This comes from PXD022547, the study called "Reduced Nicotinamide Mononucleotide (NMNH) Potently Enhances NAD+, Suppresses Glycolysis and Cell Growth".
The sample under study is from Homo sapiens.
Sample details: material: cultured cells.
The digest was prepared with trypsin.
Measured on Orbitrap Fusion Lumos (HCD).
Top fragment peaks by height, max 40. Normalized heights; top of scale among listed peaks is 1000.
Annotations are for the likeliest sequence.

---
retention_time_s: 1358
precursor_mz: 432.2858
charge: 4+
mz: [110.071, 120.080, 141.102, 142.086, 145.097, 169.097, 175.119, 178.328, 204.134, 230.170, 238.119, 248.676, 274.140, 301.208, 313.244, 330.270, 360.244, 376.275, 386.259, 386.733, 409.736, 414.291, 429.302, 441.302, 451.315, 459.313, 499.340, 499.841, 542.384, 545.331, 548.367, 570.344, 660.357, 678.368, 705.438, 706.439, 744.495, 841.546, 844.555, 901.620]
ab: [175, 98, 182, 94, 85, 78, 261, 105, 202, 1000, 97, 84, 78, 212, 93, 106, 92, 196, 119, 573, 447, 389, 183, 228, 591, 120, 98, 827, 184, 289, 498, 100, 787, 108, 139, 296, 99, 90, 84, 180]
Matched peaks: 376.275 = y1 +K(+229.16); 901.620 = y4 +PAK(+229.16); 451.315 = y4++; 499.841 = y5++ +P; 548.367 = y6++ +P; 274.140 = b3 +ATT; 145.097 = a2; 230.170 = intact tag
Suggested sequence: ATTK(+229.16)PPPAK(+229.16)K(+229.16)
Confidence in the match: 99%
Modifications: a TMT 6/10/11-plex tag on K4, a TMT 6/10/11-plex tag on K9 and a TMT 6/10/11-plex tag on K10
Explained intensity: 36%
Protein match: Nucleolar and coiled-body phosphoprotein 1 (NOLC1, Q14978)
Protein positions: 348-357
Taxon: Homo sapiens
Order taken from the database: A1-T3, P7-K9